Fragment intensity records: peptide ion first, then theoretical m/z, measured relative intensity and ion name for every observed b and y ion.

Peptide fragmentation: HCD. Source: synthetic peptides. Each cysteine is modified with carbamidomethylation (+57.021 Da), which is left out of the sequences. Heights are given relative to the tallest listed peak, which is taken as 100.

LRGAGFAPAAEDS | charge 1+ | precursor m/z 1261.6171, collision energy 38
221.077(16) <y2>, 270.192(37) <b2>, 327.214(15) <b3>, 350.119(6) <y3>, 398.251(13) <b4>, 421.157(8) <y4>, 455.272(24) <b5>, 589.246(95) <y6>,
602.341(21) <b6>, 660.284(19) <y7>, 673.378(19) <b7>, 841.468(10) <b9>, 1041.548(29) <b11>, 1148.533(8) <y12>, 1156.575(100) <b12>

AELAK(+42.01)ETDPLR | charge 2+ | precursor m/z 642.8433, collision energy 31
175.119(12) <y1>, 201.087(71) <b2>, 288.203(2) <y2>, 314.171(41) <b3>, 385.208(10) <b4>, 385.256(100) <y3>, 450.743(22) <y7^2>, 486.261(11) <y8^2>,
500.283(14) <y4>, 542.803(15) <y9^2>, 555.314(6) <b5>, 601.330(44) <y5>, 684.356(2) <b6>, 730.373(85) <y6>, 900.479(74) <y7>, 971.516(74) <y8>,
1084.600(30) <y9>

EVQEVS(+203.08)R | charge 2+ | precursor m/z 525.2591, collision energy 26
175.119(6) <y1>, 229.118(29) <b2>, 357.177(10) <b3>, 411.204(22) <y5^2>, 465.230(11) <y2>, 486.219(2) <b4>, 564.299(17) <y3>, 693.341(44) <y4>,
821.400(100) <y5>

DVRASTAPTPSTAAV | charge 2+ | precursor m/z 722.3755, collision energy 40
118.086(11) <y1>, 189.123(18) <y2>, 215.103(3) <b2>, 260.160(2) <y3>, 361.208(1) <y4>, 371.204(10) <b3>, 399.709(5) <b8^2>, 442.241(3) <b4>,
450.233(3) <b9^2>, 498.759(2) <b10^2>, 529.273(4) <b5>, 545.293(6) <y6>, 630.321(17) <b6>, 701.358(100) <b7>, 798.410(5) <b8>, 899.458(100) <b9>,
1083.543(3) <b11>, 1184.591(2) <b12>

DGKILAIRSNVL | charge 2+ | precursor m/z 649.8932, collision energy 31
132.102(1) <y1>, 231.170(3) <y2>, 301.151(38) <b3>, 414.235(65) <b4>, 527.319(18) <b5>, 534.812(13) <b10^2>, 563.869(8) <y10^2>, 584.346(14) <b11^2>,
588.346(15) <y5>, 592.380(9) <y11^2>, 598.356(8) <b6>, 701.430(24) <y6>, 711.440(3) <b7>, 772.468(55) <y7>, 867.541(5) <b8>, 885.552(100) <y8>,
998.636(50) <y9>, 1068.616(3) <b10>

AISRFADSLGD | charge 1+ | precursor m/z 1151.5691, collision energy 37
185.128(35) <b2>, 272.160(11) <b3>, 428.262(33) <b4>, 575.330(4) <b5>, 646.367(5) <b6>, 761.394(100) <b7>, 848.426(4) <b8>, 880.416(3) <y8>,
961.510(3) <b9>, 967.448(3) <y9>, 1018.532(9) <b10>

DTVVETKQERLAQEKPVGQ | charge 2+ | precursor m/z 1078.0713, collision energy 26
204.098(6) <y2>, 217.082(4) <b2>, 316.150(11) <b3>, 400.219(100) <y4>, 415.219(5) <b4>, 528.314(26) <y5>, 544.261(4) <b5>, 657.357(15) <y6>,
755.920(6) <y13^2>, 785.415(10) <y7>, 806.444(17) <y14^2>, 814.418(11) <b14^2>, 856.452(6) <y8>, 870.966(9) <y15^2>, 878.465(95) <b15^2>, 901.463(4) <b8>,
920.500(13) <y16^2>, 926.992(13) <b16^2>, 969.536(5) <y9>, 970.034(4) <y17^2>, 976.526(94) <b17^2>, 1005.037(50) <b18^2>, 1020.558(37) <y18^2>, 1125.637(9) <y10>,
1254.680(5) <y11>, 1370.727(6) <b12>, 1382.739(6) <y12>

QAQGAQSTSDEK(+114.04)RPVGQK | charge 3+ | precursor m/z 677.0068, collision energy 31
147.113(4) <y1>, 200.103(15) <b2>, 328.162(8) <b3>, 332.193(7) <y3>, 385.183(3) <b4>, 463.780(7) <y7^2>, 528.301(15) <y8^2>, 585.815(6) <y9^2>,
629.331(10) <y10^2>, 679.855(21) <y11^2>, 723.371(76) <y12^2>, 787.400(52) <y13^2>, 822.919(28) <y14^2>, 851.429(100) <y15^2>, 915.459(43) <y16^2>, 950.977(19) <y17^2>,
1055.596(4) <y8>, 1170.623(3) <y9>, 1257.655(3) <y10>

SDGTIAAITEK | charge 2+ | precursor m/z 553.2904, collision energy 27
147.113(6) <y1>, 203.066(57) <b2>, 260.088(20) <b3>, 276.155(7) <y2>, 361.135(33) <b4>, 373.226(6) <y7^2>, 377.203(31) <y3>, 474.219(6) <b5>,
490.287(15) <y4>, 545.257(2) <b6>, 561.324(35) <y5>, 616.294(2) <b7>, 632.361(100) <y6>, 729.378(1) <b8>, 745.445(55) <y7>, 846.493(9) <y8>,
903.515(37) <y9>, 1018.542(2) <y10>

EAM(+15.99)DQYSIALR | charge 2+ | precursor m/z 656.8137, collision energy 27
175.119(26) <y1>, 201.087(6) <b2>, 288.203(25) <y2>, 348.122(12) <b3>, 359.240(80) <y3>, 472.324(29) <y4>, 556.774(26) <y9^2>, 559.356(100) <y5>,
591.208(4) <b5>, 592.292(5) <y10^2>, 722.420(85) <y6>, 754.271(2) <b6>, 850.478(24) <y7>, 965.505(46) <y8>, 1112.541(6) <y9>

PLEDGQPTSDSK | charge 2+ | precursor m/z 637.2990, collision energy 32
147.113(30) <y1>, 211.144(48) <b2>, 234.145(32) <y2>, 340.187(20) <b3>, 349.172(8) <y3>, 436.204(18) <y4>, 455.214(23) <b4>, 512.235(3) <b5>,
537.251(5) <y5>, 634.304(100) <y6>, 640.294(19) <b6>, 762.363(4) <y7>, 819.384(29) <y8>, 838.394(4) <b8>, 934.411(32) <y9>, 1040.453(5) <b10>,
1063.454(70) <y10>, 1176.538(32) <y11>

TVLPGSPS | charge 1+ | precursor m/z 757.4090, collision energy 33
201.123(29) <b2>, 203.103(73) <y2>, 290.135(21) <y3>, 314.207(5) <b3>, 347.156(4) <y4>, 411.260(2) <b4>, 444.209(100) <y5>, 555.314(5) <b6>,
557.293(17) <y6>

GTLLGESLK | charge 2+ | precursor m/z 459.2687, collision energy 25
147.113(3) <y1>, 159.076(13) <b2>, 260.197(2) <y2>, 272.160(20) <b3>, 347.229(6) <y3>, 380.234(15) <y7^2>, 385.245(5) <b4>, 476.271(4) <y4>,
533.293(100) <y5>, 646.377(70) <y6>, 759.461(31) <y7>